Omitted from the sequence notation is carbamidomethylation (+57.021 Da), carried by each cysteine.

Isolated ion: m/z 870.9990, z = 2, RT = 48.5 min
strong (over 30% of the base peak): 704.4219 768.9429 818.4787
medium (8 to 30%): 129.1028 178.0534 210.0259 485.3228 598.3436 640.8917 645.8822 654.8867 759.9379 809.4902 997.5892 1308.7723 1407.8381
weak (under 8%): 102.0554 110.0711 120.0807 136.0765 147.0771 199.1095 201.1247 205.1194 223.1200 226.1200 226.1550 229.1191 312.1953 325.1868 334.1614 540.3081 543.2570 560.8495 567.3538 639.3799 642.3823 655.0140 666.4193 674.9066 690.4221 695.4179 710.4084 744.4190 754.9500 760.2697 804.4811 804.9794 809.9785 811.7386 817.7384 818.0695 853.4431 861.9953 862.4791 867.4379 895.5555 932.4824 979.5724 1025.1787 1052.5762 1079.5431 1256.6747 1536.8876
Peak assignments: 205.1194 -> y2, 334.1614 -> y3, 744.4190 -> y7, 932.4824 -> y9, 1256.6747 -> y12, 485.3228 -> b4, 809.4902 -> b7, 997.5892 -> b9, 598.3436 -> b11^2, 1308.7723 -> b12, 654.8867 -> b12^2, 1407.8381 -> b13, 704.4219 -> b13^2, 1536.8876 -> b14, 768.9429 -> b14^2, 818.4787 -> b15^2, 979.5724 -> b9-H2O, 645.8822 -> b12-H2O^2, 695.4179 -> b13-H2O^2, 759.9379 -> b14-H2O^2, 861.9953 -> parent-H2O^2, 862.4791 -> parent-NH3^2, 199.1095 -> int. TP, 201.1247 -> int. VE-CO, 226.1200 -> int. PQ, 229.1191 -> int. VE, 312.1953 -> int. PTL, 325.1868 -> int. VPQ, 540.3081 -> int. PTLVE, 102.0554 -> E immonium
ID: TRKVPQVSTPTLVEVS (high, 99%)
Modified residues: none; Chemical formula: C76H133N21O25; Theoretical neutral mass: 1739.9781 Da; Precursor error: +3.0 ppm; Matched intensity: 72%; Bond coverage: 8 of 15; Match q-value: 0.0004; Source protein: Albumin (ALB, P02769); Residues: 435-450

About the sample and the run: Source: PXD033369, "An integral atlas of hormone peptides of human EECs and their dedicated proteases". The sample originates from Homo sapiens. Recorded for this sample: genotype: wild type. Measurement was carried out with no protease digestion. These spectra were measured on Orbitrap Exploris 480.